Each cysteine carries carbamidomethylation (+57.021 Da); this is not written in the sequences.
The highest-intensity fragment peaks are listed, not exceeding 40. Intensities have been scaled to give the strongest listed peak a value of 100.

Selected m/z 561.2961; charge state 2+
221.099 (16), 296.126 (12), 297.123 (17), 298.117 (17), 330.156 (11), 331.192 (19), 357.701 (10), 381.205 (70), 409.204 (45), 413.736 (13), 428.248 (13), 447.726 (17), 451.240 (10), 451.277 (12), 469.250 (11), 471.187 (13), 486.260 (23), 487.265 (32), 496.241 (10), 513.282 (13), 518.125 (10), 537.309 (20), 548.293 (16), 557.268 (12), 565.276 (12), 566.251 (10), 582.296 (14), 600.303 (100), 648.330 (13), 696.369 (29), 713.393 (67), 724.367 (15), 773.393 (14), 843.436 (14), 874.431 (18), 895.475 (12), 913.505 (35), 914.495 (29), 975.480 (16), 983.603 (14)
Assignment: [Gln->pyro-Glu]-QPSLLNHTTK
Posterior probability: 99%
Other possibilities: none
Elemental formula: C49H80N14O16 | Error: -8.9 ppm | Intensity explained: 51% | Backbone bonds with an ion: 8 of 9 | Precursor neutral mass: 1120.578 Da | Order not fixed by the main ion series: Q1-P2
Peak annotations:
y4	486.260
y5	600.303
y6	713.393
y7 2+	413.736
y8	913.505
b3	296.126
b4	409.204
b7	773.393
b8	874.431
b9	975.480
y3-H2O	331.192
y4-NH3	469.250
y5-H2O	582.296
y6-NH3	696.369
y8-H2O	895.475
int SLLN	428.248

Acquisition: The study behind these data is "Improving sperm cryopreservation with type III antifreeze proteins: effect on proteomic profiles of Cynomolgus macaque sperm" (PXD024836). Sample conditions: organism: Macaca fascicularis; material: sperm. Cleaved with trypsin. Data were collected on timsTOF Pro.